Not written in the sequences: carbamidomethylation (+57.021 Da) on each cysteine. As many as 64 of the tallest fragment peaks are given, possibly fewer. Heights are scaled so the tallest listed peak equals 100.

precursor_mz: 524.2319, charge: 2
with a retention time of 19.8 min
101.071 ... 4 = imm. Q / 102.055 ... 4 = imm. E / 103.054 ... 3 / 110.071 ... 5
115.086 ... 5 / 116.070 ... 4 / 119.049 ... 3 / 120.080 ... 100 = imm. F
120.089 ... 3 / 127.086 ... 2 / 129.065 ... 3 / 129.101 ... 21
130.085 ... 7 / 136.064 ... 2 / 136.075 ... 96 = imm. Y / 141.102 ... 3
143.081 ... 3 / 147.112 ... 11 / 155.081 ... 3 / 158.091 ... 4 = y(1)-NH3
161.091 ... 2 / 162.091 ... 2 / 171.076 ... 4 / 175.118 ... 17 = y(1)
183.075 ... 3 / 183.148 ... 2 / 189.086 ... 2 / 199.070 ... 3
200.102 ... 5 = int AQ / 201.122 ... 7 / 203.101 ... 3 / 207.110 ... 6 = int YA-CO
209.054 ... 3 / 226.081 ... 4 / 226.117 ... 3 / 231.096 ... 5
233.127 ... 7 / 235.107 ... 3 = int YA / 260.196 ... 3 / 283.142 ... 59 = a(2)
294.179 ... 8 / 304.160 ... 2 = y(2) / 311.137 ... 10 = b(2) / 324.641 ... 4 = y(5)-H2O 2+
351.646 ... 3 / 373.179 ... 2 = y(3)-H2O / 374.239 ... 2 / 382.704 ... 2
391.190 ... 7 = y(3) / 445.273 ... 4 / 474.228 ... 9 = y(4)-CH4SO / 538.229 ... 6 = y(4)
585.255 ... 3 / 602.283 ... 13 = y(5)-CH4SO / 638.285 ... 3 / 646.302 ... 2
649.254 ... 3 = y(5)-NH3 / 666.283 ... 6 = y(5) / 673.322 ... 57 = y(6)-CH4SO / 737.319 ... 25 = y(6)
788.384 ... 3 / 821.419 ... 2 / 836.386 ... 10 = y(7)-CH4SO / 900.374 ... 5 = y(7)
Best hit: FYAQM[Oxidation]SER - firm
Theoretical neutral mass: 1046.4491 Da | Precursor mass error: +0.1 ppm | Bond coverage: 7 of 7 | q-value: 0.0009 | Observed mass: 1046.449 Da | Order not fixed by the main ion series: none

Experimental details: The enzyme used for digestion was trypsin. Acquired on Q Exactive with HCD.